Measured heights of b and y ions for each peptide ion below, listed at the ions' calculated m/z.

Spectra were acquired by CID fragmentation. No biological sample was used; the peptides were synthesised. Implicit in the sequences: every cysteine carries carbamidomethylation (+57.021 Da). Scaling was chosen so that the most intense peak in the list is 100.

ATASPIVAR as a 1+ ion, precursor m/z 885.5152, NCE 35
246.156 1 y2
331.161 15 b4
345.224 14 y3
428.214 15 b5
458.309 9 y4
541.298 40 b6
555.361 100 y5
640.366 42 b7
642.393 32 y6
711.404 23 b8
713.430 42 y7
814.478 8 y8

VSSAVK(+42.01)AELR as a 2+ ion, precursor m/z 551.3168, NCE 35
175.119 9 y1
187.108 7 b2
274.140 1 b3
288.203 34 y2
329.698 2 y5(2+)
345.177 18 b4
379.232 10 y6(2+)
407.719 3 b8(2+)
414.751 3 y7(2+)
417.246 33 y3
444.245 32 b5
458.267 57 y8(2+)
488.283 68 y4
501.783 14 y9(2+)
614.351 30 b6
658.388 100 y5
685.388 15 b7
757.457 49 y6
814.430 19 b8
828.494 18 y7
915.526 43 y8
927.515 18 b9
1002.558 7 y9

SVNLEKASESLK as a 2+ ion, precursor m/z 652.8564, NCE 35
260.197 2 y2
347.229 11 y3
371.708 2 b7(2+)
476.271 7 y4
502.785 9 y9(2+)
559.806 100 y10(2+)
563.304 20 y5
609.340 2 y11(2+)
634.341 29 y6
671.372 6 b6
742.409 8 b7
829.441 4 b8
958.484 8 b9
1045.516 2 b10
1118.605 12 y10
1158.600 7 b11

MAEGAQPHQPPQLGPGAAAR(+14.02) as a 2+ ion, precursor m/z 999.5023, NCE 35
524.799 1 y11(2+)
556.320 2 y6
588.245 3 b6
613.342 5 y7
657.357 1 y13(2+)
705.884 5 y14(2+)
726.426 3 y8
770.372 1 b15(2+)
805.432 1 y16(2+)
822.356 8 b8
834.402 8 b17(2+)
898.464 3 y18(2+)
933.982 3 y19(2+)
950.415 59 b9
951.537 27 y10
1047.468 1 b10
1048.590 100 y11
1176.648 8 y12
1272.579 1 b12
1313.707 2 y13
1385.663 3 b13
1410.760 17 y14
1442.685 1 b14
1809.870 1 b19

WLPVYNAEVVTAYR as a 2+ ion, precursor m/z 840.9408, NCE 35
300.171 2 b2
338.182 1 y2
409.219 2 y3
496.292 1 b4
510.267 5 y4
609.336 4 y5
659.355 2 b5
691.359 100 y12(2+)
708.404 3 y6
773.398 2 b6
908.484 3 y8
973.478 1 b8
1022.527 4 y9
1072.546 1 b9
1171.615 2 b10
1185.590 7 y10
1284.658 1 y11
1381.711 13 y12

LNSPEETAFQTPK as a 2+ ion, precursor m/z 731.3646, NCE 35
228.134 11 b2
244.166 6 y2
315.166 18 b3
345.213 19 y3
346.192 2 y6(2+)
396.716 1 y7(2+)
412.219 2 b4
461.237 1 y8(2+)
473.272 10 y4
525.759 2 y9(2+)
541.262 5 b5
574.285 68 y10(2+)
617.801 100 y11(2+)
620.340 28 y5
670.304 8 b6
674.823 23 y12(2+)
691.377 29 y6
771.352 4 b7
792.425 22 y7
842.389 6 b8
921.468 18 y8
989.457 4 b9
1050.510 7 y9
1117.516 9 b10
1147.563 68 y10
1218.564 8 b11
1234.595 34 y11
1315.616 1 b12

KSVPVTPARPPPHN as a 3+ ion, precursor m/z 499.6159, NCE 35
216.134 2 b2
270.120 2 y2
281.143 1 y5(2+)
306.689 2 b6(2+)
315.203 5 b3
355.216 1 b7(2+)
367.172 2 y3
390.734 1 b8(2+)
394.712 5 y7(2+)
412.255 2 b4
443.238 10 y8(2+)
464.225 8 y4
468.785 10 b9(2+)
493.762 56 y9(2+)
511.324 3 b5
517.311 2 b10(2+)
543.296 3 y10(2+)
561.278 13 y5
565.838 6 b11(2+)
591.823 100 y11(2+)
612.372 4 b6
614.364 15 b12(2+)
641.357 21 y12(2+)
682.893 37 b13(2+)
684.873 68 y13(2+)
717.379 1 y6
885.469 11 y8
986.517 3 y9

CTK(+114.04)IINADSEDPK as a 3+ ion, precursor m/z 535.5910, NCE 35
244.166 69 y2
262.086 4 b2
288.137 2 y5(2+)
309.157 2 b4(2+)
345.651 2 y6(2+)
359.193 4 y3
365.699 7 b5(2+)
381.169 1 y7(2+)
422.721 8 b6(2+)
438.191 12 y8(2+)
458.239 24 b7(2+)
488.235 8 y4
494.733 11 y9(2+)
504.223 8 b3
515.753 19 b8(2+)
551.275 2 y10(2+)
559.269 6 b9(2+)
575.267 24 y5
617.308 22 b4
623.790 4 b10(2+)
672.344 61 y11(2+)
681.304 100 b11(2+)
690.294 45 y6
722.868 1 y12(2+)
729.830 3 b12(2+)
730.392 31 b5
761.331 26 y7
844.435 5 b6
875.374 20 y8
915.472 4 b7
1030.499 2 b8
1101.542 1 y10

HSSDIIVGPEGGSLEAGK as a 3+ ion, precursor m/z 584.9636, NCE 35
204.134 4 y2
275.171 8 y3
327.166 2 b6(2+)
376.701 27 b7(2+)
404.214 8 y4
405.211 43 b8(2+)
472.738 73 y10(2+)
501.249 100 y11(2+)
517.298 33 y5
518.259 12 b10(2+)
540.241 14 b5
546.770 22 b11(2+)
550.783 43 y12(2+)
575.280 16 b12(2+)
604.330 6 y6
607.325 2 y13(2+)
618.796 6 b13(2+)
653.325 59 b6
661.352 20 y7
675.338 6 b14(2+)
718.373 16 y8
739.860 22 b15(2+)
752.394 63 b7
775.378 27 b16(2+)
803.889 10 b17(2+)
809.415 45 b8
944.468 37 y10
1001.490 20 y11
1100.558 4 y12